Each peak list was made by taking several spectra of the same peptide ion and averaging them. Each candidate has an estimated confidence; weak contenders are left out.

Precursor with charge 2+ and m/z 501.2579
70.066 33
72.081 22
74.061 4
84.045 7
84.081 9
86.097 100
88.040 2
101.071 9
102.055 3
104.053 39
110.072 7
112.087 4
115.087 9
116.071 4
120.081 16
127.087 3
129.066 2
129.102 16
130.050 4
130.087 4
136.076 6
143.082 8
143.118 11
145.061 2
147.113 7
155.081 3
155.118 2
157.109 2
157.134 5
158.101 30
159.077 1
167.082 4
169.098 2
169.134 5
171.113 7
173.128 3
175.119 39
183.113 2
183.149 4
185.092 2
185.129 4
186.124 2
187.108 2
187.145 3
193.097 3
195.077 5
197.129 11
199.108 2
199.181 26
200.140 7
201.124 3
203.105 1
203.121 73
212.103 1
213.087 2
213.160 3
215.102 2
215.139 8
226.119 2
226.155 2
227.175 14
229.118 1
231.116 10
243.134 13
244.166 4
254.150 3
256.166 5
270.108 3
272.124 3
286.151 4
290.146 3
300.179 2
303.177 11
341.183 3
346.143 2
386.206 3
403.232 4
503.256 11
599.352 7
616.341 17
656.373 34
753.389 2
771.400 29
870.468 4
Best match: MVDGPVIDR 99%
Modifications: none
Calculated mass: 1000.5012 Da
Bond coverage: 7 of 8
Order not shown by the fragments: P5-V6
Fragment ions:
175.119: y1
290.146: y2
403.232: y3
599.352: y5
300.179: y5++
656.373: y6
771.400: y7
386.206: y7++
870.468: y8
231.116: b2
346.143: b3
157.109: y1-H2O
753.389: y7-H2O
203.121: a2
127.087: GP-CO internal
155.081: GP internal
169.134: PV-CO internal
187.108: VD-CO internal
197.129: PV internal
201.124: ID-CO internal
213.160: VI internal
215.102: VD internal
229.118: ID internal
254.150: GPV internal
270.108: DGP internal
272.124: VDG internal
70.066: imm P
72.081: imm V
86.097: imm L/I
88.040: imm D
104.053: imm M
112.087: imm R-NH3

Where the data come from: Organism of origin: Escherichia coli. Method used for fragmentation: HCD.